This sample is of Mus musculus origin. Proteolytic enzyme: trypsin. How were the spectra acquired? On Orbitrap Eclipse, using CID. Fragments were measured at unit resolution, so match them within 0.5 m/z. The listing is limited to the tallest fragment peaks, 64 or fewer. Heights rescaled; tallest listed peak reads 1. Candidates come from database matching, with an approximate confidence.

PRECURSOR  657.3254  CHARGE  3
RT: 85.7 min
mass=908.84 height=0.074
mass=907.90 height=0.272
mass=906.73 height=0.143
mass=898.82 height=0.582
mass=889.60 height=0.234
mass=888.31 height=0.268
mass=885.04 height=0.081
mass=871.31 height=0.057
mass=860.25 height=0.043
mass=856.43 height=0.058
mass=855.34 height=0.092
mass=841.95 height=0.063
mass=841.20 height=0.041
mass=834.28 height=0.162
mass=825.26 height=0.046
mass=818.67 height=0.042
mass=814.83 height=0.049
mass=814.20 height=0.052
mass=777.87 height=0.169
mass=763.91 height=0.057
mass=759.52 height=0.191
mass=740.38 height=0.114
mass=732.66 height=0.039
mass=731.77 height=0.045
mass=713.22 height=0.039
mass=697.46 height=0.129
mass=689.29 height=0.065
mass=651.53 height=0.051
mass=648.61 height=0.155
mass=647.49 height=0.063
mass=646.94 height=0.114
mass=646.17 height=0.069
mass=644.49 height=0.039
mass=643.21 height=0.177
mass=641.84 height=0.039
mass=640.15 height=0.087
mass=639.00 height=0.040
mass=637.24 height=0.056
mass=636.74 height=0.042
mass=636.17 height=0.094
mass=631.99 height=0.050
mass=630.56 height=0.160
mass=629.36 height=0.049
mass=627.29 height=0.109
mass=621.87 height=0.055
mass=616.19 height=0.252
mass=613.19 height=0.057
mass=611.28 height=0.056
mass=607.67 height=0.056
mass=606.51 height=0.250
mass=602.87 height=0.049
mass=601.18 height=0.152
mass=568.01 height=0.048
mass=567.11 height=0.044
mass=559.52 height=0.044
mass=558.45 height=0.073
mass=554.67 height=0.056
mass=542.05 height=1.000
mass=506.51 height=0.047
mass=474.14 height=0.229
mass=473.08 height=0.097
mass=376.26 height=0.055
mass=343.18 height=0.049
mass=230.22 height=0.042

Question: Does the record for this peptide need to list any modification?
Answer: Yes, namely a TMT 6/10/11-plex tag on the N-terminus and carbamidomethylation on C10.

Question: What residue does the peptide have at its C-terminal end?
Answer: Arginine, i.e. R.

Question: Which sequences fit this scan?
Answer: [TMT6plex]-LTWEEARDYC[Carbamidomethyl]LER - 0.99

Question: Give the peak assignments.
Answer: b1 at 343.18 | y7^2+ at 506.51 | y8^2+ at 542.05 | b7^2+ at 558.45 | y9^2+ at 606.51 | b8^2+ at 616.19 | b3 at 630.56 | b9^2+ at 697.46 | y5 at 740.38 | b4 at 759.52 | y11^2+ at 763.91 | b11^2+ at 834.28 | y6 at 855.34 | y6 iso1 at 856.43 | b5 at 888.31 | b12-H2O^2+ at 889.60 | b12^2+ at 898.82

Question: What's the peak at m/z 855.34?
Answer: m/z 855.34 is labelled y6, which refers to the last 6 residues (DYCLER), charge 1+.